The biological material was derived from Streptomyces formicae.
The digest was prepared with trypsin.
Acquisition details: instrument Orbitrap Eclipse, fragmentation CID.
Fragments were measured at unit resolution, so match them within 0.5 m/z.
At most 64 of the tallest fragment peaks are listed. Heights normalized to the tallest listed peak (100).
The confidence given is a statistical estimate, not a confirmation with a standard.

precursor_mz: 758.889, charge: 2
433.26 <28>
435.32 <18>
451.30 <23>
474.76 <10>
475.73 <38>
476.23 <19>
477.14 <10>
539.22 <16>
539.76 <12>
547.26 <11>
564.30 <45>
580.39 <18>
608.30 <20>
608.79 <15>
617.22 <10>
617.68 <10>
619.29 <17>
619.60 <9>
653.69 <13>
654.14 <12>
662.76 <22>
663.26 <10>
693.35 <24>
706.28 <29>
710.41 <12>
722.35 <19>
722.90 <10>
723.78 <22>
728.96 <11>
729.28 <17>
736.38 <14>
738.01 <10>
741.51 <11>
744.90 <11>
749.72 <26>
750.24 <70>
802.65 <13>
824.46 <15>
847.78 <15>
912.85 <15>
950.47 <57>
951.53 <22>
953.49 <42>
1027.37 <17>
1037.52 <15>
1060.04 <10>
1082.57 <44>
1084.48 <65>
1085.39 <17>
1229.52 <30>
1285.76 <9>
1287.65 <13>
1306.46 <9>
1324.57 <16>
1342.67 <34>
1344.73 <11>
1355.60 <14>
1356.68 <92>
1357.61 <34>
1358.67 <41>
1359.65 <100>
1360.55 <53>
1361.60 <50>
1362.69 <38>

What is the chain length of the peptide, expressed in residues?
It has 10 residues.

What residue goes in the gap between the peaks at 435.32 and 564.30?
The interval measures 128.98 and matches glutamate (E), residue mass 129.04.

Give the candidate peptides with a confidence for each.
[TMTpro]-QGGYNEEFIR 99%

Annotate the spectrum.
ion	m/z
b1	433.26
y3	435.32
b3 or y4-NH3	547.26
y4	564.30
y5 or b4-NH3	693.35
b4	710.41
precursor-H2O++	750.24
b5	824.46
b6	953.49
y8	1027.37
b7	1082.57
y9	1084.48
y9 M+1	1085.39
b8	1229.52
b9-H2O	1324.57
b9	1342.67

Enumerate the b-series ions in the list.
b1, b4, b5, b6, b7, b8 and b9.

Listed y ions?
y3, y4, y8 and y9.